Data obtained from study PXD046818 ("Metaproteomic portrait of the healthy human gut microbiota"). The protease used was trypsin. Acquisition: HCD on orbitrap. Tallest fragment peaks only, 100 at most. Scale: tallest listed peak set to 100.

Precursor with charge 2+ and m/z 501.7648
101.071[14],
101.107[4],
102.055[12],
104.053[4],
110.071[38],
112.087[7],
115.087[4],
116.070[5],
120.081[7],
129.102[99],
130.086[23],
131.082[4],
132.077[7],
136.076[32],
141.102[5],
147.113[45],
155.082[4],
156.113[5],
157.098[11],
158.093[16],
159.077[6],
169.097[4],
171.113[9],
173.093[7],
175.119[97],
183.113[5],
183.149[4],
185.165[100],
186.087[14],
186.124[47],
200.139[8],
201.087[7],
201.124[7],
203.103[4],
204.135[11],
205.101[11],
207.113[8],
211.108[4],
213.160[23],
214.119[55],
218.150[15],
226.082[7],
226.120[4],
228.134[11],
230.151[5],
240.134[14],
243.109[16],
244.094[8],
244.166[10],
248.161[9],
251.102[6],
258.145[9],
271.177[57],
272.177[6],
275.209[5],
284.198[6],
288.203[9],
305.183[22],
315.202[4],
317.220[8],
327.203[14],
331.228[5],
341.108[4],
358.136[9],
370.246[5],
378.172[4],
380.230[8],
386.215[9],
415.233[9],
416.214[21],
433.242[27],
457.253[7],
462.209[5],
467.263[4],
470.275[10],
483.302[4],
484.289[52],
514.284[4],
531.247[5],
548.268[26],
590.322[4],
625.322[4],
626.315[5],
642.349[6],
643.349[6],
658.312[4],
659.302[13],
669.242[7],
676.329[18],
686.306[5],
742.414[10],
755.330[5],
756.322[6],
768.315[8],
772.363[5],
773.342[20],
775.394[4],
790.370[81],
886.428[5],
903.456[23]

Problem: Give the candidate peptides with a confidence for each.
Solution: VLNQDQGTK
ID confidence: 99%

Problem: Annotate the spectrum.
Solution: 101.07 = immonium Q, 101.11 = immonium K, 129.10 = y1-H2O, 130.09 = y1-NH3, 147.11 = y1, 185.17 = a2, 213.16 = b2, 230.15 = y2-H2O, 248.16 = y2, 305.18 = y3, 327.20 = b3, 358.14 = internal NQD, 415.23 = y4-H2O, 416.21 = y4-NH3, 433.24 = y4, 531.25 = y5-NH3, 548.27 = y5, 658.31 = y6-H2O, 659.30 = y6-NH3, 676.33 = y6, 772.36 = y7-H2O, 773.34 = y7-NH3, 790.37 = y7, 886.43 = y8-NH3, 903.46 = y8

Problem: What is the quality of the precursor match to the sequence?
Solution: +0.9 ppm, based on a calculated m/z of 501.7644.

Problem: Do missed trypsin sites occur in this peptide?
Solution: No, none.